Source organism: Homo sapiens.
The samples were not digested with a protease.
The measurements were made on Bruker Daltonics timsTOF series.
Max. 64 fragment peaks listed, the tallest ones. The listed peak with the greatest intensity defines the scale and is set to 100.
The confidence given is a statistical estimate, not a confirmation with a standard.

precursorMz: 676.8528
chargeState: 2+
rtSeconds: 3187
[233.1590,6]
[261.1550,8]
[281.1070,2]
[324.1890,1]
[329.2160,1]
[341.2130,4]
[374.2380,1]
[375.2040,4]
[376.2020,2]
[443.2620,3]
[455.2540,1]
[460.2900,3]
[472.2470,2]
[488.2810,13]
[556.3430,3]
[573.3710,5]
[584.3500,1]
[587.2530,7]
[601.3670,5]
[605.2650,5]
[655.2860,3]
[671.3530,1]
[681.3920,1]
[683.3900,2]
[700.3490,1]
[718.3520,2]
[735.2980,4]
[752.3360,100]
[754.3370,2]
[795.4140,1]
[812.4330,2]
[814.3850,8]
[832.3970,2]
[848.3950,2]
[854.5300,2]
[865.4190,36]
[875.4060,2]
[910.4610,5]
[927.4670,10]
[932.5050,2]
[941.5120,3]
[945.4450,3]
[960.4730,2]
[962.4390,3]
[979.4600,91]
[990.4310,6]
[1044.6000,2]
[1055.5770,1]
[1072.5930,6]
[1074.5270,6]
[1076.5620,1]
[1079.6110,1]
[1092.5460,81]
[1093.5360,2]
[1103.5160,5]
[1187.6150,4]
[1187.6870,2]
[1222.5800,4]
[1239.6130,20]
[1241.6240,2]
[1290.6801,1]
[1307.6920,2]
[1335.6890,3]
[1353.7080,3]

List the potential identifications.
IFINLPRSMDF, 0.99

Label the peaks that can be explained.
281.11 y2+ | 655.29 y5+ | 752.34 y6+ | 865.42 y7+ | 979.46 y8+ | 1092.55 y9+ | 1239.61 y10+ | 261.16 b2+ | 374.24 b3+ | 488.28 b4+ | 601.37 b5+ | 854.53 b7+ | 1072.59 b9+ | 1187.62 b10+ | 848.40 y7-NH3+ | 962.44 y8-NH3+ | 1074.53 y9-H2O+ | 1222.58 y10-NH3+ | 681.39 b6-NH3+ | 1055.58 b9-NH3+ | 460.29 a4+ | 573.37 a5+ | 1044.60 a9+ | 341.21 internal INL | 375.20 internal FIN | 587.25 internal PRSMD | 376.20 internal FIN 13C | 1093.54 y9+ 13C